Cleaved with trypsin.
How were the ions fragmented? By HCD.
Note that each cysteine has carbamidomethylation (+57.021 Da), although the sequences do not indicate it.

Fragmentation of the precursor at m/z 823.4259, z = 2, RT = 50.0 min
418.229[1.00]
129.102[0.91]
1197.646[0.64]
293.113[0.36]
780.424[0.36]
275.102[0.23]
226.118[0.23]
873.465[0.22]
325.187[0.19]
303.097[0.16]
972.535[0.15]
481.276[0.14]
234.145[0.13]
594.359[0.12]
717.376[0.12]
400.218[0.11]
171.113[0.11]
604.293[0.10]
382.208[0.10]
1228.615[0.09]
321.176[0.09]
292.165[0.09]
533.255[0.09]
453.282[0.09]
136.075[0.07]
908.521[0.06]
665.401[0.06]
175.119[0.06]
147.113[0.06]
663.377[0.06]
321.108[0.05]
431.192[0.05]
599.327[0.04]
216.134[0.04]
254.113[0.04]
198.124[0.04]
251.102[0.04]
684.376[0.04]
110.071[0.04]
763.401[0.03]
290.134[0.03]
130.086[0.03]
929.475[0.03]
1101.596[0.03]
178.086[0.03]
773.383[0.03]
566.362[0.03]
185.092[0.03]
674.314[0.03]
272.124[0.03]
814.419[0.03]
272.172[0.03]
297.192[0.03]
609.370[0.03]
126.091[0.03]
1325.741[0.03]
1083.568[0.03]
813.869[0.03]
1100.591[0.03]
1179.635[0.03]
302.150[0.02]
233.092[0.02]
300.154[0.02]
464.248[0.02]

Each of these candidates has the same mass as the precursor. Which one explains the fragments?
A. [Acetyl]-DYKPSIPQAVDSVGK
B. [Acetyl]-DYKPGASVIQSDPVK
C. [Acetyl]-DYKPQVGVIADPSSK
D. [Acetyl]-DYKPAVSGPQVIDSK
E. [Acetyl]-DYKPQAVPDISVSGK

The peptide is [Acetyl]-DYKPQVGVIADPSSK (C).

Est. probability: 99%
Fragment annotation: y1 at 147.113, y2 at 234.145, y3 at 321.176, y4 at 418.229, y5 at 533.255, y6 at 604.293, y7 at 717.376, y9 at 873.465, y10 at 972.535, y11 at 1100.591, y12 at 1197.646, y12^2 at 599.327, y13 at 1325.741, y13^2 at 663.377, b2 at 321.108, b5 at 674.314, b6 at 773.383, b8 at 929.475, b11 at 1228.615, y1-H2O at 129.102, y1-NH3 at 130.086, y2-H2O at 216.134, y4-H2O at 400.218, y11-NH3 at 1083.568, y12-H2O at 1179.635, b2-H2O at 303.097, b3-H2O at 431.192, a2 at 293.113, prec-H2O^2 at 814.419, internal-PS at 185.092, internal-PQ-CO at 198.124, internal-PQ at 226.118, internal-PSS-H2O at 254.113, internal-PSS at 272.124, internal-YK at 292.165, internal-IAD at 300.154, internal-PQV at 325.187, internal-PQVG at 382.208, internal-KPQV at 453.282, internal-PQVGV at 481.276, internal-PQVGVI at 594.359, immonium Y at 136.075, y11 iso1 at 1101.596